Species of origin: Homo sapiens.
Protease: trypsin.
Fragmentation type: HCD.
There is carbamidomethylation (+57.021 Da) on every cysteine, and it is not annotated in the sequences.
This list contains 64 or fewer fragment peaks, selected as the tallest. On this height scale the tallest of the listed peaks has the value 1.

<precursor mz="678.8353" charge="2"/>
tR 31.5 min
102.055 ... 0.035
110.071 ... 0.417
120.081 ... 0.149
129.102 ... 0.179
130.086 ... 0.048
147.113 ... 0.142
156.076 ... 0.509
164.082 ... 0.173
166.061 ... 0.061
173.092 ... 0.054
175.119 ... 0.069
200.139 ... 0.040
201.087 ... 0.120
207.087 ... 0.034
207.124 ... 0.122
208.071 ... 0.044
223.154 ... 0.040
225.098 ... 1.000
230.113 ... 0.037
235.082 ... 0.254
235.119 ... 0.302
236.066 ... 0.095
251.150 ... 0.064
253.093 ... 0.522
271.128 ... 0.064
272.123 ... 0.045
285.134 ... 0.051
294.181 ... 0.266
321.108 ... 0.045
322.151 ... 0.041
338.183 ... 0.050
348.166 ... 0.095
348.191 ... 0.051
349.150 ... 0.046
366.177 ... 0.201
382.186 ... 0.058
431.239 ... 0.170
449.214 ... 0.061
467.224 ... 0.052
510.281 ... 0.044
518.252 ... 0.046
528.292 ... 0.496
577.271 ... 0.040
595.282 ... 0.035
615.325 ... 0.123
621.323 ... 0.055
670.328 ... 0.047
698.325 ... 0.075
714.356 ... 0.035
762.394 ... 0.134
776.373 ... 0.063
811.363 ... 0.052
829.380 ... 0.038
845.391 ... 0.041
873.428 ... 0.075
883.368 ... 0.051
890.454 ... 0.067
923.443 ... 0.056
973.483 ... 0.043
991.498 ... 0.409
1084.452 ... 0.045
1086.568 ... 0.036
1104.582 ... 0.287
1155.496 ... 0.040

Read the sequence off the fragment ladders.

The precursor sits at m/z 678.8353 with charge 2+, so the neutral mass is 1355.656 Da.

y series, reading in from the C-terminus, initial value water plus a proton (19.018):
y1 147.113: +128.095 = K
y2 294.181: +147.068 = F
y3 431.239: +137.058 = H
y4 528.292: +97.053 = P
y5 615.325: +87.033 = S
y6 762.394: +147.069 = F
y7 890.454: +128.060 = Q
y8 991.498: +101.044 = T
y9 1104.582: +113.084 = L/I
Spacing between the final y ion and MH+: 252.08 = tentatively D + H, order unknown

b ions read from the N-terminal end; the starting point is a proton (1.007):
b2 253.093: +252.086 = tentatively D + H, order unknown
b3 366.177: +113.084 = L/I
b4 467.224: +101.047 = T
b5 595.282: +128.058 = Q
b7 829.380: +234.098 = tentatively A + Y, or F + S, or H + P, order unknown

What the steps support is <gap 252.086>LTQFSPHFK; they leave the rest open. Each L may be isoleucine.

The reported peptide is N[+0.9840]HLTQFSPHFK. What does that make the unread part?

- N[+0.9840]H: calculated 252.086, observed 252.086
Its calculated mass is 1355.662 Da, and the precursor gives 1355.656.

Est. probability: 99%
Assignments: 110.071 immonium H; 120.081 immonium F; 129.102 y1-H2O; 130.086 y1-NH3; 147.113 y1; 207.124 internal PH-CO; 223.154 internal HL-CO; 225.098 a2; 230.113 internal TQ; 235.082 b2-H2O; 235.119 internal PH; 236.066 b2-NH3; 251.150 internal HL; 253.093 b2; 285.134 internal HF; 294.181 y2; 322.151 internal SPH; 338.183 a3; 348.166 b3-H2O; 349.150 b3-NH3; 366.177 b3; 382.186 internal PHF; 431.239 y3; 449.214 b4-H2O; 467.224 b4; 510.281 y4-H2O; 528.292 y4; 577.271 b5-H2O; 595.282 b5; 615.325 y5; 621.323 y10²⁺; 670.328 prec-NH3²⁺; 762.394 y6; 829.380 b7; 873.428 y7-NH3; 890.454 y7; 973.483 y8-H2O; 991.498 y8; 1086.568 y9-H2O; 1104.582 y9